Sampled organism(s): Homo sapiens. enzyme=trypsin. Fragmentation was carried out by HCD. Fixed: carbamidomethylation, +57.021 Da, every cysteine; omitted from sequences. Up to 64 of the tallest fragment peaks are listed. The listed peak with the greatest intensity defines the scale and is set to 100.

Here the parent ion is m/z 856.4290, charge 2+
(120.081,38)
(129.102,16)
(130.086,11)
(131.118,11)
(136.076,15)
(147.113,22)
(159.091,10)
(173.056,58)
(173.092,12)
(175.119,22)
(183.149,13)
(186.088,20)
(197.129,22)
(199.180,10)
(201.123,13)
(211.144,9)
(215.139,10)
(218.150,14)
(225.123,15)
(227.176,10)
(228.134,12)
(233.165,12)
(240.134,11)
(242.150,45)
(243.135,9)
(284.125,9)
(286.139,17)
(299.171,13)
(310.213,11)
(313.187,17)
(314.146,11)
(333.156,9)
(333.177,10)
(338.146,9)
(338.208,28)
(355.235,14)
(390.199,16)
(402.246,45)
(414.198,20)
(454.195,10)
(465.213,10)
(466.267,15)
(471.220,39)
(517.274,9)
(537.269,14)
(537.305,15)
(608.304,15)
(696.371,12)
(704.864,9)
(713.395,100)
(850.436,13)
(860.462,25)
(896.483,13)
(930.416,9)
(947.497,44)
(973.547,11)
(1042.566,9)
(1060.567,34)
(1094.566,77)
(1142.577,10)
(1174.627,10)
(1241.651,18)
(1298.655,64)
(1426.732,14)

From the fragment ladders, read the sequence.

With m/z 856.4290 and charge 2+, the precursor has a neutral mass of 1710.843 Da.

y ions read from the C-terminal end; the starting point is water plus a proton (19.018):
y1 175.119: +156.101 = R
y3 402.246: +227.127 = a gap that could be A + R, or L/I + N, or Q + V
y4 517.274: +115.028 = D
y6 713.395: +196.121 = a gap that could be P + V
y7 860.462: +147.067 = F
y8 947.497: +87.035 = S
y9 1094.566: +147.069 = F
y11 1298.655: +204.089 = a gap that could be F + G
Intact peptide (MH+) less the final y ion: 413.20 = a stretch of undetermined residues

With a proton (1.007) as the starting point, the b ladder from the N-terminus reads:
b? 173.056: +172.049 = a gap that could be D + G
b? 286.139: +113.083 = L/I
b? 414.198: +128.059 = Q
b? 471.220: +57.022 = G

Across the two ladders, b 471.220 to the complement of y 1094.566: 147.07 = F

Together the steps give <gap 172.049>LQGFFSF<gap 196.121>D<gap 227.127>R, with each open stretch written as its mass. L stands for leucine or isoleucine, which have the same mass.

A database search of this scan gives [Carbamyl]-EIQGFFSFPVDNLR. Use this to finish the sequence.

The gap of 172.049 is [Carbamyl]-E, calculated 172.048.
The gap of 196.121 is PV, calculated 196.121.
The gap of 227.127 is NL, calculated 227.127.
Its calculated mass is 1710.837 Da, and the precursor gives 1710.843.

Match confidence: very strong
Interpreted peaks:
y1 175.119
y3 402.246
y4 517.274
y6 713.395
y7 860.462
y8 947.497
y9 1094.566
y11 1298.655
b1 173.056
b2 286.139
b3 414.198
b4 471.220
y6-NH3 696.371
b4-NH3 454.195
int QG 186.088
int PV 197.129
int NL 228.134
int IQ 242.150
int IQG 299.171
int QGF 333.156
immonium F 120.081